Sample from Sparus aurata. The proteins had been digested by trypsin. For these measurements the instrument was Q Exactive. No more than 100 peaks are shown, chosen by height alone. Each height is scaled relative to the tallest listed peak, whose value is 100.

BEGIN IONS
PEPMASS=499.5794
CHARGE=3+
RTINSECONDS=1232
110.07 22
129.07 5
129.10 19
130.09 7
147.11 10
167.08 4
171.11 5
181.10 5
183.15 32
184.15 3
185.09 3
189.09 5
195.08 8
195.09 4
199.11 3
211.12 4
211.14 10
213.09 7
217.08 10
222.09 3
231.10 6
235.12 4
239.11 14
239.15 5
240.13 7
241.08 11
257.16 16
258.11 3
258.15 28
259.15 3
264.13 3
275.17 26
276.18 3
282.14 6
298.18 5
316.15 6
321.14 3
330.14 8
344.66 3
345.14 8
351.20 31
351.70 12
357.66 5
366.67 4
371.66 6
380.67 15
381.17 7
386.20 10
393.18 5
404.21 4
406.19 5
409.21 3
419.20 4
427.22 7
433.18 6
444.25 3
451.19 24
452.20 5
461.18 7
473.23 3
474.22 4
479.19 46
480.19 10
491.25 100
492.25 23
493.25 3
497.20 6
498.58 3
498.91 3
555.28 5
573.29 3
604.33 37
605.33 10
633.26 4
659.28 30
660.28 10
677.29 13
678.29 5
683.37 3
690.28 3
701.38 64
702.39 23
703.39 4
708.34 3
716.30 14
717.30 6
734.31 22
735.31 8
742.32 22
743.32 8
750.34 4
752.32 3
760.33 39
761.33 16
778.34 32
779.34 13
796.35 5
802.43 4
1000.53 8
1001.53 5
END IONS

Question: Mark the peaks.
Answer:
- y4, 491.25
- y6, 701.38
- b4-H2O, 479.19
- y5, 604.33
- b7-H2O, 778.34
- internal PI-CO, 183.15
- y6++, 351.20
- y2-NH3, 258.15
- y2, 275.17
- y4 iso1, 492.25
- y6 iso1, 702.39
- imm. H, 110.07
- y1-H2O, 129.10
- y2-H2O, 257.16
- internal TH, 239.11
- b6-H2O, 677.29
- b7-H2O iso1, 779.34
- y6++ iso1, 351.70
- b2-H2O, 241.08
- y3-H2O, 386.20
- b4-H2O iso1, 480.19
- y1, 147.11
- internal SE, 217.08
- y5 iso1, 605.33
- internal PI, 211.14
- internal SEQ, 345.14
- y9, 1000.53
- y1-NH3, 130.09
- internal PISE, 427.22
- b4, 497.20
- a2, 231.10
- internal PIS, 298.18
- internal PISEQ, 555.28
- internal PT-CO, 171.11
- b7, 796.35
- b6-H2O iso1, 678.29
- internal SE-CO, 189.09
- y9 iso1, 1001.53
- internal PT-H2O, 181.10
- y3, 404.21
- y4-NH3, 474.22
- internal HP, 235.12
- y7, 802.43
- internal TH-CO, 211.12
- y6 iso2, 703.39
- y6-H2O, 683.37
- internal PT, 199.11
- internal PI-CO iso1, 184.15
- y2-NH3 iso1, 259.15
- y4-H2O, 473.23
- internal EQ, 258.11
- y2 iso1, 276.18
- y4 iso2, 493.25

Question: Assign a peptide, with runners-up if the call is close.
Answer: EETHPTTPISEQK (99%)